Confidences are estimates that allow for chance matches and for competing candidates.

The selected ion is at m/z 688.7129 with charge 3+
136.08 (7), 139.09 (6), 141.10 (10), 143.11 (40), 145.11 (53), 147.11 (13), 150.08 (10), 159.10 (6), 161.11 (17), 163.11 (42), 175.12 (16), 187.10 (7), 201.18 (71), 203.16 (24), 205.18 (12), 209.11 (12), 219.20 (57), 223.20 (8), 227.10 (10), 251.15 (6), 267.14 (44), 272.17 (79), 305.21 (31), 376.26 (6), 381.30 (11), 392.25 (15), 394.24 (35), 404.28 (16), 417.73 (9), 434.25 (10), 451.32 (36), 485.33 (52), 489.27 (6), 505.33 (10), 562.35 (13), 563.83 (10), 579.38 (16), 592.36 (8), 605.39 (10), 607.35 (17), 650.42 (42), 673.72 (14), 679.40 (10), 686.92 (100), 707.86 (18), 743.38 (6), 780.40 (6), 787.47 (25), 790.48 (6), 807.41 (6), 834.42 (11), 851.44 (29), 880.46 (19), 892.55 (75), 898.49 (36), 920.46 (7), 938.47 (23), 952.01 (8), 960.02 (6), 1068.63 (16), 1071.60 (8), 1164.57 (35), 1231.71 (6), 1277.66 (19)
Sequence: (+304.21)-SLSSGDSPEIHAQK(+304.21), probability 99%
Modifications: an iTRAQ 8-plex tag on the N-terminus and an iTRAQ 8-plex tag on K14; Elemental formula: C74[13C]14H146N24[15N]2O30; Monoisotopic mass: 2063.1109 Da; Share of listed intensity explained: 30%; Bonds covered: 11 of 13; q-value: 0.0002; Protein match: Uncharacterized protein (LLUT_LOCUS17324, A0AAV1X3I7)
Peaks accounted for: 451.32 is y1; 579.38 is y2; 650.42 is y3; 787.47 is y4; 394.24 is y4++; 563.83 is y7++; 607.35 is y8++; 780.40 is y12++; 392.25 is b1; 505.33 is b2; 592.36 is b3; 679.40 is b4; 851.44 is b6; 938.47 is b7; 1164.57 is b9; 1277.66 is b10; 707.86 is b11++; 743.38 is b12++; 807.41 is b13++; 562.35 is y2-NH3; 920.46 is b7-H2O; 305.21 is whole tag

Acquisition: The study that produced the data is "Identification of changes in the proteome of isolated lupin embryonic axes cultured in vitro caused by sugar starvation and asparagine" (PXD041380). Species listed for the study: Lupinus albus and Lupinus mutabilis. Conditions of this sample: material: embryonic axes; time: 96 h in vitro culture; medium: Heller medium. Digestion protease: trypsin. Instrument of acquisition: Q Exactive.